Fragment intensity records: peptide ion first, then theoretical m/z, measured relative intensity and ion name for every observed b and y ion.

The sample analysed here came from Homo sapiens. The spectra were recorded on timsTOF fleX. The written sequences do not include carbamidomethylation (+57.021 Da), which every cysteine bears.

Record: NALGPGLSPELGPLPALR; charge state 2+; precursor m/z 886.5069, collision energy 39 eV
* 710.383|18 <b8>
* 807.436|71 <b9>
* 936.479|36 <b10>
* 965.578|12 <y9>
* 1049.563|100 <b11>
* 1062.631|14 <y10>
* 1106.584|61 <b12>
* 1149.663|66 <y11>

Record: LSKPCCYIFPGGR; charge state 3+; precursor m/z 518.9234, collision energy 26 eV
* 646.367|14 <y6>
* 662.315|38 <b11^2+>
* 721.339|55 <y12^2+>
* 909.396|69 <b7>
* 1022.480|100 <b8>

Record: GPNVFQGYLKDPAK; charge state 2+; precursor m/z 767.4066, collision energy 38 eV
* 834.472|5 <y7>
* 891.493|8 <y8>
* 976.489|21 <b9>
* 1019.552|100 <y9>
* 1104.584|30 <b10>
* 1166.620|31 <y10>
* 1219.611|13 <b11>

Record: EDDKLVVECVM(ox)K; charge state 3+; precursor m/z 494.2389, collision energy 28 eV
* 682.290|100 <y5>
* 781.358|5 <y6>
* 799.420|3 <b7>
* 880.427|6 <y7>
* 928.462|2 <b8>
* 993.511|9 <y8>
* 1088.493|5 <b9>

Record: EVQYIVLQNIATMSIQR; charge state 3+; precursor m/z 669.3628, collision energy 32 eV
* 806.419|77 <y7>
* 845.477|92 <b7>
* 973.535|88 <b8>
* 1033.546|25 <y9>
* 1087.578|100 <b9>

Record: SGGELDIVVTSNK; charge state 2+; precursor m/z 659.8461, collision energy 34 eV
* 870.457|14 <b9>
* 875.483|100 <y8>
* 971.504|63 <b10>
* 988.567|63 <y9>
* 1117.610|20 <y10>
* 1174.631|19 <y11>